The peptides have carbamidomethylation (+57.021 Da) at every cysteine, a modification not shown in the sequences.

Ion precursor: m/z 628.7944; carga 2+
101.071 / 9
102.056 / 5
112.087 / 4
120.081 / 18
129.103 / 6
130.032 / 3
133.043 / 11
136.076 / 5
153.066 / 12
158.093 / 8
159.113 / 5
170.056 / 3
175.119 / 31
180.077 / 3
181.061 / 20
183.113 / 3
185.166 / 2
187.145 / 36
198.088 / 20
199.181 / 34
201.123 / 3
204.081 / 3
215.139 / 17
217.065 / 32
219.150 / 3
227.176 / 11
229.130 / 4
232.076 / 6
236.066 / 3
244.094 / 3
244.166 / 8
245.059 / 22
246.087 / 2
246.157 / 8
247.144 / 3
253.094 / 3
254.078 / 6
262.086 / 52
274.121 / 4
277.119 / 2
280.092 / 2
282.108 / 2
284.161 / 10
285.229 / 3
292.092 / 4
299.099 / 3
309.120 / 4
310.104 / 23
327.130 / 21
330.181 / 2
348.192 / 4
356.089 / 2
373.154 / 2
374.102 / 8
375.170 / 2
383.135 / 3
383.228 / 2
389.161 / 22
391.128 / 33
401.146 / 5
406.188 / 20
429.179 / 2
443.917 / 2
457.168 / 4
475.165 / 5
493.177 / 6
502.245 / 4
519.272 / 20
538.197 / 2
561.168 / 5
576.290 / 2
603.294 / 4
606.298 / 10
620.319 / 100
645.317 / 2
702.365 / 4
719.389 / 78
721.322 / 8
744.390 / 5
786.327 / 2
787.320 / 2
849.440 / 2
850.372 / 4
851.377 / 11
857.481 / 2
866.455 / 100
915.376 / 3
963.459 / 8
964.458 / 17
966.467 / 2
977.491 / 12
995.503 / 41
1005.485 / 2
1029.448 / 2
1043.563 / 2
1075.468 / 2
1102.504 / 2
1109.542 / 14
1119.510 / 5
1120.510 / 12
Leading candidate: M[+15.9949]NEFVTLCAR
Est. probability: 99%
PTMs: oxidation on M1; Chemical formula: C52H85N15O17S2; Monoisotopic mass: 1255.5689 Da; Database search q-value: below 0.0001; Order not fixed by the main ion series: none
Peak identities: 175.119 [y1], 246.157 [y2], 406.188 [y3], 519.272 [y4], 620.319 [y5], 719.389 [y6], 866.455 [y7], 995.503 [y8], 1109.542 [y9], 262.086 [b2], 391.128 [b3], 538.197 [b4], 158.093 [y1-NH3], 229.130 [y2-NH3], 389.161 [y3-NH3], 502.245 [y4-NH3], 603.294 [y5-NH3], 702.365 [y6-NH3], 977.491 [y8-H2O], 198.088 [b2-CH4SO], 245.059 [b2-NH3], 327.130 [b3-CH4SO], 374.102 [b3-NH3], 183.113 [internal-VT-H2O], 187.145 [internal-TL-CO], 201.123 [internal-VT], 204.081 [internal-CA-CO], 215.139 [internal-TL], 219.150 [internal-FV-CO], 232.076 [internal-CA], 244.094 [internal-NE], 247.144 [internal-FV], 274.121 [internal-LC], 277.119 [internal-EF], 330.181 [internal-FVT-H2O], 348.192 [internal-FVT], 375.170 [internal-TLC], 102.056 [immonium E], 112.087 [immonium R-NH3], 120.081 [immonium F], 133.043 [immonium C(cam)]

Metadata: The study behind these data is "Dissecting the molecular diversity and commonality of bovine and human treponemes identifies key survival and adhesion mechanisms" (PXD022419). Sample details: material: cell pellet. Digestion was done with trypsin. Spectra were acquired on Q Exactive.